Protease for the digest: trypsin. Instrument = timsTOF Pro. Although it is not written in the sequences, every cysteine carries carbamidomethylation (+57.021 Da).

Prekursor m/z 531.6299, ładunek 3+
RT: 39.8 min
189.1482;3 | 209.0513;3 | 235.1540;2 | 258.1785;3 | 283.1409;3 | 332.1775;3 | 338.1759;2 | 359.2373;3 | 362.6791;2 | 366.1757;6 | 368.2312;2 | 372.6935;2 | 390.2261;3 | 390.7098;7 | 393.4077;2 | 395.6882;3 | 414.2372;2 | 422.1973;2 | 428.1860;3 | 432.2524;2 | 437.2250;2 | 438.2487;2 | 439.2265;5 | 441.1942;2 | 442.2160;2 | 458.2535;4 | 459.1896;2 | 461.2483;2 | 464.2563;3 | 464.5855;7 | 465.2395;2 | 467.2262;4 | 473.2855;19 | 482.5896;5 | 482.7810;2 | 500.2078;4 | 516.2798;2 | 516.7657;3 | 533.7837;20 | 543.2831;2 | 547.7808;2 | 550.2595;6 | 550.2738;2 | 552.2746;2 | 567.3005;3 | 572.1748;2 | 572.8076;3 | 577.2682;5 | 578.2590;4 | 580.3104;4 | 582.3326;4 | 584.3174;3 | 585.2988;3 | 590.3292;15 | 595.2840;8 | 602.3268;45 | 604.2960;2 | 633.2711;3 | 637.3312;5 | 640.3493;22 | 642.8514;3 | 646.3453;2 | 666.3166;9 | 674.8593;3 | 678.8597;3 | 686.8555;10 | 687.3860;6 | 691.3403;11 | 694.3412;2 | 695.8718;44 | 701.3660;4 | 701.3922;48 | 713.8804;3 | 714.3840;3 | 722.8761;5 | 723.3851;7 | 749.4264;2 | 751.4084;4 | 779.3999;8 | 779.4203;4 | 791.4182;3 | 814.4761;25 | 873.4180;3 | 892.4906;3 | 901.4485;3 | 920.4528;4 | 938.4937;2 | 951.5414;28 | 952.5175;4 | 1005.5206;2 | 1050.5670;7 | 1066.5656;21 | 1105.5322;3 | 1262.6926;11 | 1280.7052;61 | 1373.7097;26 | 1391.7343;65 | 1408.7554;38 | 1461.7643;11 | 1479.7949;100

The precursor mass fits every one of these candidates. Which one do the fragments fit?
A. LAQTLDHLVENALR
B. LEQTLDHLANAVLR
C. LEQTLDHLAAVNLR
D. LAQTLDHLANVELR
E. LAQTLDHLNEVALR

LAQTLDHLVENALR, listed as A. The b and y ions that match come to 15 for A, 1 for B, 1 for C, 12 for D and 13 for E.

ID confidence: 0.99
Ions assigned: 359.2373 y3, 473.2855 y4, 602.3268 y5, 701.3922 y6, 814.4761 y7, 951.5414 y8, 1066.5656 y9, 533.7837 y9(2+), 590.3292 y10(2+), 1280.7052 y11, 1408.7554 y12, 1479.7949 y13, 414.2372 b4, 779.3999 b7, 892.4906 b8, 584.3174 y5-H2O, 585.2988 y5-NH3, 1262.6926 y11-H2O, 1391.7343 y12-NH3, 695.8718 y12-H2O(2+), 1461.7643 y13-H2O, 701.3660 b13-NH3(2+), 751.4084 a7, 366.1757 int. LDH, 467.2262 int. TLDH